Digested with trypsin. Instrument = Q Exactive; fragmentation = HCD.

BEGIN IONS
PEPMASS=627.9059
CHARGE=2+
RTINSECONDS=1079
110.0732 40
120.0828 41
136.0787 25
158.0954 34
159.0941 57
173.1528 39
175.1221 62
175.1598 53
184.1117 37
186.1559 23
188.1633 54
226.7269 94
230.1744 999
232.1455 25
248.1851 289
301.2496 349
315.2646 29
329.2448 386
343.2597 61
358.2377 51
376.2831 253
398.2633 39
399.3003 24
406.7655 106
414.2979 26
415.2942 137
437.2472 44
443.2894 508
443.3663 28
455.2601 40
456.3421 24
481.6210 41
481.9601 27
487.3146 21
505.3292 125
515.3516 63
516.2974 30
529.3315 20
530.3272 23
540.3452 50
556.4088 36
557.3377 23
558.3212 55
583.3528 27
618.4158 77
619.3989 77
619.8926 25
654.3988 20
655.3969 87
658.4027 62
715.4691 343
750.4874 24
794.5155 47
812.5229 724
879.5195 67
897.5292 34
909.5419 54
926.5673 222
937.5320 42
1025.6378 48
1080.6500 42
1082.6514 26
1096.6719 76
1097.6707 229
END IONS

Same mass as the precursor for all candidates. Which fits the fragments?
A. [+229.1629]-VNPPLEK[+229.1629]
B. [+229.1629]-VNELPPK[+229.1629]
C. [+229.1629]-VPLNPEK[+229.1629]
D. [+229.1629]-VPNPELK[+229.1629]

Answer: A
Match counts for b and y ions: 12 for A, 7 for B, 6 for C and 8 for D.

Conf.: high, 99%
What each peak is: tag ion = 230.1744; a1 = 301.2496; b1 = 329.2448; y4^2 = 358.2377; y1 = 376.2831; y5^2 = 406.7655; a2 = 415.2942; PPLE internal = 437.2472; b2 = 443.2894; y2-H2O = 487.3146; y2 = 505.3292; b3 = 540.3452; y3 = 618.4158; p-NH3^2 = 619.3989; p-NH3^2 13C = 619.8926; y4 = 715.4691; b5 = 750.4874; y5-H2O = 794.5155; y5 = 812.5229; y6-NH3 = 909.5419; y6 = 926.5673